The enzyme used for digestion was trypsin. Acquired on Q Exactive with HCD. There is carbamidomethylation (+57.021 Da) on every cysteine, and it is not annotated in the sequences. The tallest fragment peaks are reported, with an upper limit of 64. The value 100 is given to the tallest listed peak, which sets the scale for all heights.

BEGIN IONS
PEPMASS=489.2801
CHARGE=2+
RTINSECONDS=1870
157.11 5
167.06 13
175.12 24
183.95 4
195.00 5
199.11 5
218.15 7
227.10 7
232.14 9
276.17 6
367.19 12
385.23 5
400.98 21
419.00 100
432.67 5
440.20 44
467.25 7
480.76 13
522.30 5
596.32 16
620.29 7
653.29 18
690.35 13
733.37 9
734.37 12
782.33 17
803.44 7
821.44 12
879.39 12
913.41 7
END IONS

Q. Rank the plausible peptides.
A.
1. RAVEYAIR, probability 0.95

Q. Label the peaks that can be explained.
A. 175.12 [y1], 522.30 [y4], 821.44 [y7], 690.35 [b6], 803.44 [b7], 733.37 [y6-NH3], 367.19 [y6-NH3^2+], 480.76 [parent-NH3^2+]

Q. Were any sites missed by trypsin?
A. Count: 1. Location: after R1.

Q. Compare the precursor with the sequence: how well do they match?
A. A theoretical m/z of 489.2800 puts the error at +0.2 ppm.

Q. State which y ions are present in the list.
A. y1, y4 and y7.

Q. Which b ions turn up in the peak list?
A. b6 and b7.